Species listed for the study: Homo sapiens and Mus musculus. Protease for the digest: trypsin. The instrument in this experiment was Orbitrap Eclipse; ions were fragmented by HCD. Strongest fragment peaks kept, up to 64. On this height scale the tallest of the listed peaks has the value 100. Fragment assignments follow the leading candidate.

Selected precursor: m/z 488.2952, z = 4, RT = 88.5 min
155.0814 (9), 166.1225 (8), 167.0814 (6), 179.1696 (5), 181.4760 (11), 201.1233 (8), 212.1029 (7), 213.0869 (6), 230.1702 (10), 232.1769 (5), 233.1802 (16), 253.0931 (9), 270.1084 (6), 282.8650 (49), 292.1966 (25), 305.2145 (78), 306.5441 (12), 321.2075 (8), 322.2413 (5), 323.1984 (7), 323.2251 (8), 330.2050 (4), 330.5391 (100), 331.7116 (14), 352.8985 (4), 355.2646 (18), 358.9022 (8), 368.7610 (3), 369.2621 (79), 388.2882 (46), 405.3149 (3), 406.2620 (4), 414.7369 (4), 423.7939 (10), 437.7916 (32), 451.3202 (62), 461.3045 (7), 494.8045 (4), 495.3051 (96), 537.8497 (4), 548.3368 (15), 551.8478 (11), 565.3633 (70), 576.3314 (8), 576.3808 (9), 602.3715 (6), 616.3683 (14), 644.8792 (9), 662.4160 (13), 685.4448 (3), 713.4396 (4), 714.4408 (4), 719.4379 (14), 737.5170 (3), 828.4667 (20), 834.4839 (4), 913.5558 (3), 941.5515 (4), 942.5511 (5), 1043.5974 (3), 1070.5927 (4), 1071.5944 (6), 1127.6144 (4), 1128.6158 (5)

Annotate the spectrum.
451.3202,y1+ +K(+304.21)
565.3633,y2+ +N
662.4160,y3+ +P
331.7116,y3++
719.4379,y4+ +G
737.5170,b1+ +(+304.21)-K(+304.21)
369.2621,b1++
437.7916,b2++ +H
292.1966,b2+++
495.3051,b3++ +D
330.5391,b3+++
551.8478,b4++ +L
616.3683,b5++ +E
644.8792,b6++ +G
548.3368,y2-NH3+
323.1984,y3-NH3++
155.0814,int GP
212.1029,int PN
253.0931,int HD
305.2145,whole tag

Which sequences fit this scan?
(+304.21)-K(+304.21)HDLEGPNK(+304.21)
Confidence in the match: 0.99

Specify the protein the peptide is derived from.
Isoform 2 of Spectrin beta chain, erythrocytic (SPTB, P11277-2, Homo sapiens), residues 2188 to 2196; the same sequence is also encoded elsewhere (other genes: 2).